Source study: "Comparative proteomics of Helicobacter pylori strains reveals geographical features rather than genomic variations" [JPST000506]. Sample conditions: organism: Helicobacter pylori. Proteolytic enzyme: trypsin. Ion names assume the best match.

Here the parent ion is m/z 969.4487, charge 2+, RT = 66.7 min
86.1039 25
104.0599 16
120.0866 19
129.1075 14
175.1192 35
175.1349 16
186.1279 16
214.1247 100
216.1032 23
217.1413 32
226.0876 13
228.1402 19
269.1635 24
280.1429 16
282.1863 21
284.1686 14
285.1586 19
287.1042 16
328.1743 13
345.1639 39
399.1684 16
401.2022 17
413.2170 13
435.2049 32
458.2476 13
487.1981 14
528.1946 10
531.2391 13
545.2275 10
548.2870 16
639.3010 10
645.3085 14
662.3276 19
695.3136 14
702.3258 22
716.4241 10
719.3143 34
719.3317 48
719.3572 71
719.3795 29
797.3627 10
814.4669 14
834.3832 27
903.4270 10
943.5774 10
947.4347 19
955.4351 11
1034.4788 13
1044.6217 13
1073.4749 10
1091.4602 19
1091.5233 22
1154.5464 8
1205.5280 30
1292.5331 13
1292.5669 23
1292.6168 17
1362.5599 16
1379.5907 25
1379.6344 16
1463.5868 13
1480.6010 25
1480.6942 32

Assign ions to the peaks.
175.1192 = y1 | 186.1279 = a3 | 214.1247 = b3 | 228.1402 = int. NL | 285.1586 = int. GNL | 287.1042 = int. DGN | 345.1639 = b4 | 435.2049 = y3 | 458.2476 = b5 | 531.2391 = y4-NH3 | 548.2870 = y4 | 645.3085 = y5-NH3 | 662.3276 = y5 | 702.3258 = y6-NH3 | 719.3572 = y6 | 797.3627 = y15++ | 834.3832 = y7 | 903.4270 = y17-H2O++ | 947.4347 = y8 | 1034.4788 = y9 | 1073.4749 = y10-H2O | 1091.5233 = y10 | 1205.5280 = y11 | 1292.5669 = y12 | 1362.5599 = y13-NH3 | 1379.6344 = y13 | 1463.5868 = y14-NH3 | 1480.6942 = y14

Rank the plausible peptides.
GGVMITSSNGSLDGNLMER (99%)

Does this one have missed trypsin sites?
None.

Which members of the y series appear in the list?
y1, y3, y4, y5, y6, y7, y8, y9, y10, y11, y12, y13, y14 and y15.